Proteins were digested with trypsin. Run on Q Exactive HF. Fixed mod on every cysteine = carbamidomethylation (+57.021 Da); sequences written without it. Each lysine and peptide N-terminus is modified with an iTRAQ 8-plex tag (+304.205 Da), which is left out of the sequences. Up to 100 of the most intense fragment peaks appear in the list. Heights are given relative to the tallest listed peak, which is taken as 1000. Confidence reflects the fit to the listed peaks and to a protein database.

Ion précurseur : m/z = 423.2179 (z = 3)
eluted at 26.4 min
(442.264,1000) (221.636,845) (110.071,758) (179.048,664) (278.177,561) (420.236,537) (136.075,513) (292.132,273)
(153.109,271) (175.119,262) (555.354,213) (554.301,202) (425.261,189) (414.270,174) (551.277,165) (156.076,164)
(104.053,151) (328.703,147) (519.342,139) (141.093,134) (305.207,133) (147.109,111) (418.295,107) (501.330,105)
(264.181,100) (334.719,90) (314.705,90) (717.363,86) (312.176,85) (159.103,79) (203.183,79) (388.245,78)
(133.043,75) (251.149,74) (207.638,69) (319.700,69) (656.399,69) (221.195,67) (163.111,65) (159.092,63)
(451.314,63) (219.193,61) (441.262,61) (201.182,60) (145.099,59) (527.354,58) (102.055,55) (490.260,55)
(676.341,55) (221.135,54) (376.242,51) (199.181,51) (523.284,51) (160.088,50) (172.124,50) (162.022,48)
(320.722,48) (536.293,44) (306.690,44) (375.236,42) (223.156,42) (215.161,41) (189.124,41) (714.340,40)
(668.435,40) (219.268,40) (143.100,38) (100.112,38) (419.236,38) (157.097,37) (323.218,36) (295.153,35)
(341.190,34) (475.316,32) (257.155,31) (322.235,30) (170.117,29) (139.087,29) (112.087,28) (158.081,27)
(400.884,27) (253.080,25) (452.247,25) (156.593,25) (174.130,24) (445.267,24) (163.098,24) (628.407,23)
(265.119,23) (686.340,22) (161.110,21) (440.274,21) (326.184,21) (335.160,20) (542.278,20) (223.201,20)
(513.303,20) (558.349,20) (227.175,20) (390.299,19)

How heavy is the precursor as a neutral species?
Multiplying (m/z − 1.00728) by 3 gives a neutral mass of 1266.632 Da.

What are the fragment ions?
175.12: y1
312.18: y2
156.59: y2^2
425.26: y3
554.30: y4
717.36: y5
420.24: b1
551.28: b2
714.34: b3
295.15: y2-NH3
536.29: y4-H2O
523.28: a2
686.34: a3
102.06: imm E
104.05: imm M
110.07: imm H
112.09: imm R-NH3
136.08: imm Y

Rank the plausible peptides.
DMYELHR [99%]

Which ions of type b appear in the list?
b1, b2 and b3.

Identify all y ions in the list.
y1, y2, y3, y4 and y5.

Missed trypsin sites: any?
No missed sites.

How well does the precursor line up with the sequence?
The theoretical m/z is 423.2184, which gives an error of -1.2 ppm.